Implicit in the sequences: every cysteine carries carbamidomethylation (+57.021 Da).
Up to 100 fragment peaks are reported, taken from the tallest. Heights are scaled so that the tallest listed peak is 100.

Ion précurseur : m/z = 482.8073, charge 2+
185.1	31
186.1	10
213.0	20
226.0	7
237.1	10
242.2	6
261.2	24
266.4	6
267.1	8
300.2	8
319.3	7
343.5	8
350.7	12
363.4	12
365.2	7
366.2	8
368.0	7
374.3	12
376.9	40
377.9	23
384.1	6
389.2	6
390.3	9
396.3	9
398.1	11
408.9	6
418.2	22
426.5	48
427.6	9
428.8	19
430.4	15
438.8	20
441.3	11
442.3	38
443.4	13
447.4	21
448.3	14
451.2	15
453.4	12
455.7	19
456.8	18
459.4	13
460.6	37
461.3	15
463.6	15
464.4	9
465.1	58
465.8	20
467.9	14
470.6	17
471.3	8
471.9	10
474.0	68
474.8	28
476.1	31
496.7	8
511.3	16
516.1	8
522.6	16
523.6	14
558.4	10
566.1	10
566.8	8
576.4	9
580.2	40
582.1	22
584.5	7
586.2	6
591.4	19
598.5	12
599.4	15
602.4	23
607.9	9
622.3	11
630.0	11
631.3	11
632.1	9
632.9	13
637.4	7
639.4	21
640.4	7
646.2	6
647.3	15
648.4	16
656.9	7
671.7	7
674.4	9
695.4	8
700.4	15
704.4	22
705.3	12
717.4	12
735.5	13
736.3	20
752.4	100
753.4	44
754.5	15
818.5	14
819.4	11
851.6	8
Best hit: IVIQHLNK (confidence 0.99)
PTMs: none | Elemental formula: C44H77N13O11 | Calculated monoisotopic mass: 963.5866 Da | Share of listed intensity explained: 30% | Cleavages seen: 7 of 7 | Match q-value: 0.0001 | Observed mass: 963.600 Da | Order taken from the database: none
Annotation: 752.4 y6, 474.0 parent-H2O 2+, 426.5 y7 2+, 753.4 y6 M+1, 376.9 y6 2+, 185.1 a2, 261.2 y2, 704.4 b6, 639.4 y5, 591.4 b5, 511.3 y4, 818.5 b7, 374.3 y3, 705.3 b6 M+1, 622.3 y5-NH3, 851.6 y7, 640.4 y5 M+1

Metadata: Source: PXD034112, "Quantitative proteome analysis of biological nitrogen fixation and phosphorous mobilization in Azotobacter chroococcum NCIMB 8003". Experimental condition: organism: Azotobacter chroococcum; strain: NCIMB 8003; material: cells. Peptides were produced with trypsin as the protease. Instrument and fragmentation method: Orbitrap Fusion, CID. MS2 resolution: low (0.5 m/z tolerance).